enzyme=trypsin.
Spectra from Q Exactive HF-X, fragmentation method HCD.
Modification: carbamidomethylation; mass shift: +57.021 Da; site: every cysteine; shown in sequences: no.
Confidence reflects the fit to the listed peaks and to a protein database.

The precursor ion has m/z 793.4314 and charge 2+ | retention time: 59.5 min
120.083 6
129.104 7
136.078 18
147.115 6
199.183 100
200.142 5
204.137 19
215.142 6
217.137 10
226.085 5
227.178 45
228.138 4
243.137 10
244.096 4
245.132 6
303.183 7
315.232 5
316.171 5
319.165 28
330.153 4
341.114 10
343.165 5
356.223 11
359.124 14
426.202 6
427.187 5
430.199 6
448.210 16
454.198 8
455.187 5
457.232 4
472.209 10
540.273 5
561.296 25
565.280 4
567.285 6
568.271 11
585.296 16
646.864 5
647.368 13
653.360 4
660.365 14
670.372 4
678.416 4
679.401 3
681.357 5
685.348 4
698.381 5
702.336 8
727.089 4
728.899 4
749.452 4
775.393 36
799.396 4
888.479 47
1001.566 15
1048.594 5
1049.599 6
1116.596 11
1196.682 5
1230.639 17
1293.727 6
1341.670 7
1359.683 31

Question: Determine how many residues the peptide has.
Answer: A total of 14 residues.

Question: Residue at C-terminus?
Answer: K = lysine.

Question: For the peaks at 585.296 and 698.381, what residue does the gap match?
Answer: Observed 113.085, residue mass 113.084, matched to leucine or isoleucine (L/I).

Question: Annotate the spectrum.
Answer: 147.115 (y1 +K), 204.137 (y2 +G), 319.165 (y3 +N(deam)), 448.210 (y4 +E), 561.296 (y5 +L), 660.365 (y6 +V), 775.393 (y7 +D), 888.479 (y8 +I), 1001.566 (y9 +I), 1116.596 (y10 +D), 1230.639 (y11 +N), 1359.683 (y12 +E), 227.178 (b2 +LI), 356.223 (b3 +E), 585.296 (b5 +ND), 698.381 (b6 +I), 129.104 (y1-H2O), 430.199 (y4-H2O), 1341.670 (y12-H2O), 567.285 (b5-H2O), 568.271 (b5-NH3), 681.357 (b6-NH3), 199.183 (a2), 215.142 (internal IE-CO), 226.085 (internal EN-H2O), 243.137 (internal IE), 244.096 (internal EN), 341.114 (internal END-H2O), 343.165 (internal NDI), 359.124 (internal END), 457.232 (internal DIID), 472.209 (internal IEND)

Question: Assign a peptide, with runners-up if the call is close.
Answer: LIENDIIDVLEN(deam)GK (0.99)

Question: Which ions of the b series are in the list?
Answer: b2, b3, b5 and b6.